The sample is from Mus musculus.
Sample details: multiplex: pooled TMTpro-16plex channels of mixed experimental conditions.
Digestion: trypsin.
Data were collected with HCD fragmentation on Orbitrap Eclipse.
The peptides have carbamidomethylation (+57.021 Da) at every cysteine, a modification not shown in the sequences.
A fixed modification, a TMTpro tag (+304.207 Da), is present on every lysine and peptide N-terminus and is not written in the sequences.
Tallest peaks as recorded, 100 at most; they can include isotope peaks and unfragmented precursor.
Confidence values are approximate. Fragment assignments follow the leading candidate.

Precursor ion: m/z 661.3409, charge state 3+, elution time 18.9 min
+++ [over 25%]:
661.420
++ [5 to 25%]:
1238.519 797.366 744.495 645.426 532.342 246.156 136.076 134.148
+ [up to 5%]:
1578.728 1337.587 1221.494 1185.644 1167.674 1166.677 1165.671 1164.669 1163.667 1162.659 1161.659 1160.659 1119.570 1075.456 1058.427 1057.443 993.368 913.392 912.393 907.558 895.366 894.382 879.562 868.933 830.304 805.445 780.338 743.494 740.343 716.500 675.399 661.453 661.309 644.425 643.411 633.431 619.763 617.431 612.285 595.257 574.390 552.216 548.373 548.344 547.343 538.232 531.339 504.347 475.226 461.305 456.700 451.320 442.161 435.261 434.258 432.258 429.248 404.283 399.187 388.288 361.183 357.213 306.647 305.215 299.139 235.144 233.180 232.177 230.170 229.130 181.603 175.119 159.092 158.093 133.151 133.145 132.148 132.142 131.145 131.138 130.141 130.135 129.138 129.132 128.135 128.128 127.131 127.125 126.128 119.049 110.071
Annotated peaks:
175.12 y1
246.16 y2
361.18 y3
475.23 y4
612.29 y5
306.65 y5++
740.34 y6
797.37 y7
399.19 y7++
912.39 y8
456.70 y8++
1075.46 y9
538.23 y9++
1238.52 y10
619.76 y10++
1337.59 y11
1578.73 y14
404.28 b1
461.31 b2
532.34 b3
645.43 b4
744.50 b5
907.56 b6
1185.64 b8
868.93 b13++
158.09 y1-NH3
229.13 y2-NH3
595.26 y5-NH3
780.34 y7-NH3
894.38 y8-H2O
895.37 y8-NH3
1057.44 y9-H2O
1058.43 y9-NH3
1221.49 y10-NH3
504.35 a3
617.43 a4
716.50 a5
879.56 a6
442.16 int. YYD
110.07 imm H
136.08 imm Y
305.22 intact tag
126.13 reporter ion
127.13 reporter ion
127.13 reporter ion
128.13 reporter ion
128.14 reporter ion
129.13 reporter ion
129.14 reporter ion
130.14 reporter ion
130.14 reporter ion
131.14 reporter ion
131.15 reporter ion
132.14 reporter ion
132.15 reporter ion
133.15 reporter ion
133.15 reporter ion
134.15 reporter ion
913.39 y8 iso1
First choice: VGAIVYYDGQHNDAR 99%
Mods: only the fixed ones
Formula: C81[13C]7H133N23[15N]2O27
Monoisotopic mass: 1980.9978 Da
Error: +1.5 ppm
Explained intensity: 54%
Cleavages seen: 14 of 14
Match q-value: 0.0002
Observed mass: 1981.001 Da
Order not fixed by the main ion series: none